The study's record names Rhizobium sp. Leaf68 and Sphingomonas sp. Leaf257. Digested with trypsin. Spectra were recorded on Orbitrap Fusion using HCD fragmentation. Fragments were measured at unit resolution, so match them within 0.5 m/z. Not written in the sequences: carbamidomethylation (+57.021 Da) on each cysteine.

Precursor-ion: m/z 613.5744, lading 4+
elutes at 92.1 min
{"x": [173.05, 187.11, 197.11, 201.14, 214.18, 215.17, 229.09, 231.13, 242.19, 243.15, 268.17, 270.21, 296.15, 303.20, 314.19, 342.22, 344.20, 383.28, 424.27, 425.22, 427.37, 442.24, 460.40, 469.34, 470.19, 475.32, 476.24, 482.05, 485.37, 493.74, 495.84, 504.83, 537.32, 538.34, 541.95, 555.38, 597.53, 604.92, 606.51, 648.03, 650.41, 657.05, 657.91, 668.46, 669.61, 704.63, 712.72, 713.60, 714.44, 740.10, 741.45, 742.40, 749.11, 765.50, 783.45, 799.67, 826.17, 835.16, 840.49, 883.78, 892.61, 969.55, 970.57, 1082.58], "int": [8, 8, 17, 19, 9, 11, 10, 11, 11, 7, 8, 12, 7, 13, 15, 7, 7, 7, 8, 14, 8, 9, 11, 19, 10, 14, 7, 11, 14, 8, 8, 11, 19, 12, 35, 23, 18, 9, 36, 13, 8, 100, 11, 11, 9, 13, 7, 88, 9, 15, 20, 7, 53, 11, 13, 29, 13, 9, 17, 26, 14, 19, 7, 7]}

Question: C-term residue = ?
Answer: It is lysine (K).

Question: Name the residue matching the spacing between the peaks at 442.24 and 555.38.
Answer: Delta = 113.14; match: leucine or isoleucine (L/I) (residue mass 113.08).

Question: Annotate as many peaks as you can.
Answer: 303.20 -> y2, 475.32 -> y4, 741.45 -> y6, 840.49 -> y7, 969.55 -> y8, 485.37 -> y8++, 1082.58 -> y9, 541.95 -> y9++, 606.51 -> y10++, 657.05 -> y11++, 713.60 -> y12++, 749.11 -> y13++, 799.67 -> y14++, 835.16 -> y15++, 892.61 -> y16++, 242.19 -> b2, 442.24 -> b4, 555.38 -> b5, 668.46 -> b6, 783.45 -> b7, 648.03 -> y11-H2O++, 740.10 -> y13-H2O++, 826.17 -> y15-H2O++, 296.15 -> b3-NH3, 424.27 -> b4-H2O, 425.22 -> b4-NH3, 537.32 -> b5-H2O, 650.41 -> b6-H2O, 765.50 -> b7-H2O, 214.18 -> a2, 742.40 -> y6 isotope, 970.57 -> y8 isotope

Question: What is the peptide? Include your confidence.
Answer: QLAELLDATALTEIEVEHGDRK
Match confidence: 99%

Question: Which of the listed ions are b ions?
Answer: b2, b4, b5, b6 and b7.

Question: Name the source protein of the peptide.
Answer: Biotin carboxyl carrier protein of acetyl-CoA carboxylase (accB, A0ABU5LSM7, Sphingomonas sanguinis), residues 18 to 39; number of other genes with the same peptide: 4.

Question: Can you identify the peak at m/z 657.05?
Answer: m/z 657.05 is labelled y11++, which refers to the last 11 residues (TEIEVEHGDRK), charge 2+.